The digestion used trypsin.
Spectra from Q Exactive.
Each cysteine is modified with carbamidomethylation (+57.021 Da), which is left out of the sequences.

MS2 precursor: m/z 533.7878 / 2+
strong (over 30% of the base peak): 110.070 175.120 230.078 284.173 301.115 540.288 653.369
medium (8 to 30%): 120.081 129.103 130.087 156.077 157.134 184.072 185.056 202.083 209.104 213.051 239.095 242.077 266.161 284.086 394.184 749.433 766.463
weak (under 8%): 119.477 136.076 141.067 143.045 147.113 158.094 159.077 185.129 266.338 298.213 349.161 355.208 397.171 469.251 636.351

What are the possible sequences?
NDALLANAHK
P(correct): 99%

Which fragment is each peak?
{"110.070": "imm H", "129.103": "y1-H2O", "130.087": "y1-NH3", "147.113": "y1", "157.134": "internal AL-CO", "185.129": "internal AL", "202.083": "a2", "209.104": "internal AH", "213.051": "b2-NH3", "230.078": "b2", "266.161": "y2-H2O", "284.086": "b3-NH3", "284.173": "y2", "298.213": "internal ALL", "301.115": "b3", "355.208": "y3", "394.184": "internal ANAH", "397.171": "b4-NH3", "469.251": "y4", "540.288": "y5", "636.351": "y6-NH3", "653.369": "y6", "749.433": "y7-NH3", "766.463": "y7"}